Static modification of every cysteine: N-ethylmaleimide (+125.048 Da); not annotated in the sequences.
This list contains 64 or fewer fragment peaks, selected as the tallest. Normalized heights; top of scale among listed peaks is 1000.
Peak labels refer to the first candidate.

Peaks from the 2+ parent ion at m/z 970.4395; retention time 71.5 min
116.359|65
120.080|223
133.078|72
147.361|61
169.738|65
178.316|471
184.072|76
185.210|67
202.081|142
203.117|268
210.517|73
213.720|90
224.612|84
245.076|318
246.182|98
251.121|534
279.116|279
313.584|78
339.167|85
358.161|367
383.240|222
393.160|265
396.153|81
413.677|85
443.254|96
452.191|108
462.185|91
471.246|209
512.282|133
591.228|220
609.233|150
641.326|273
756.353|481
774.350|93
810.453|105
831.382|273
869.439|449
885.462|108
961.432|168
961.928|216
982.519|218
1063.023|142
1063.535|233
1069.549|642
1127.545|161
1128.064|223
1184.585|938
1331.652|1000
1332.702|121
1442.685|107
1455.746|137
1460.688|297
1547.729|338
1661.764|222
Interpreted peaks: 246.18 [y2], 383.24 [y3], 512.28 [y4], 641.33 [y5], 756.35 [y6], 869.44 [y7], 982.52 [y8], 1069.55 [y9], 1184.59 [y10], 1331.65 [y11], 1460.69 [y12], 1547.73 [y13], 1661.76 [y14], 831.38 [y14++], 279.12 [b2], 393.16 [b3], 609.23 [b5], 1442.69 [y12-H2O], 462.19 [b4-H2O], 591.23 [b5-H2O], 251.12 [a2], 961.43 [precursor-H2O++], 961.93 [precursor-NH3++], 184.07 [int NS-H2O], 202.08 [int NS], 245.08 [int DE], 358.16 [int LDE], 396.15 [int EEH], 471.25 [int LLDE], 120.08 [imm(F)]
Peptide: FMNSEFDSLLDEEHVK - almost certain, 99%
Modifications: none
Formula: C85H126N20O30S
Theoretical neutral mass: 1938.8669 Da
Precursor error: -1.3 ppm
Share of listed intensity explained: 74%
Cleavages seen: 13 of 15
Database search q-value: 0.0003
Species: Rhodotorula toruloides
Order not shown by the fragments: F1-M2, V15-K16

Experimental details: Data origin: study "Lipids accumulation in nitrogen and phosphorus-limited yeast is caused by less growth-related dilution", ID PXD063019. The study covers Yarrowia lipolytica and Rhodotorula toruloides. Enzymatic digestion was performed using trypsin. The fragmentation method was HCD.